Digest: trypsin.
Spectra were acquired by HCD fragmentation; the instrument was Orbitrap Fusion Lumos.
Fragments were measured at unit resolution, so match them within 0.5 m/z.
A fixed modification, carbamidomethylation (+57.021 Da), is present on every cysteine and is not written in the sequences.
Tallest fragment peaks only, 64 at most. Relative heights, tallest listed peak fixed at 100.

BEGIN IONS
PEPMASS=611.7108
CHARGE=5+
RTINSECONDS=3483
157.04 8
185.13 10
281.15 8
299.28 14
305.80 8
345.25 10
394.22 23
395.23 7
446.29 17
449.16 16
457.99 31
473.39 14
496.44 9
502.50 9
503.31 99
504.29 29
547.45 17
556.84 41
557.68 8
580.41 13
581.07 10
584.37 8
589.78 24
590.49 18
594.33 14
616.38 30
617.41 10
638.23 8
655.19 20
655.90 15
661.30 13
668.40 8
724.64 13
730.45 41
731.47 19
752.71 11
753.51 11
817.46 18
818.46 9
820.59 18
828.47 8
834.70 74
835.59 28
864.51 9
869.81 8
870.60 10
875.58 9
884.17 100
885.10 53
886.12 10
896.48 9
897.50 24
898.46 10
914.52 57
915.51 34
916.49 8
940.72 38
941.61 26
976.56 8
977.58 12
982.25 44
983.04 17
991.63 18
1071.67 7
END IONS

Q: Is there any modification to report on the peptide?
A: No modifications to list.

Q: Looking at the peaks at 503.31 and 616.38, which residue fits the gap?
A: Observed difference: 113.07. Matching residue: leucine or isoleucine (L/I). Residue mass: 113.08.

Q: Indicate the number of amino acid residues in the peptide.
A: Peptide length = 27 residues.

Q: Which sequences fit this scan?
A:
- KAGHPFMWNQHLGYVLTCPSNLGTGLR: 99%

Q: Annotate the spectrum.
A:
m/z 157.04: y1-18
m/z 345.25: y3
m/z 394.22: b4
m/z 395.23: b4 isotope
m/z 446.29: y4
m/z 457.99: y9^2
m/z 503.31: y5
m/z 504.29: y5 isotope
m/z 556.84: b14^3
m/z 616.38: y6
m/z 617.41: y6 isotope
m/z 638.23: b6
m/z 661.30: b17^3
m/z 724.64: b12^2
m/z 730.45: y7
m/z 731.47: y7 isotope
m/z 817.46: y8
m/z 818.46: y8 isotope
m/z 834.70: b14^2
m/z 884.17: b15^2
m/z 896.48: y9-18
m/z 897.50: y9-17
m/z 898.46: y9-17 isotope
m/z 914.52: y9
m/z 915.51: y9 isotope
m/z 940.72: b16^2
m/z 982.25: b17-18^2

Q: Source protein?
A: Creatine kinase M-type (CKM, P06732), residues 266 to 292.

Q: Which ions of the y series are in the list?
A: y3, y4, y5, y6, y7, y8 and y9.

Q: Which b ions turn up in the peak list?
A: b4, b6, b12, b14, b15, b16 and b17.

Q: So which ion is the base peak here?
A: m/z 884.17 = b15^2; the first 15 residues (KAGHPFMWNQHLGYV), charge 2+.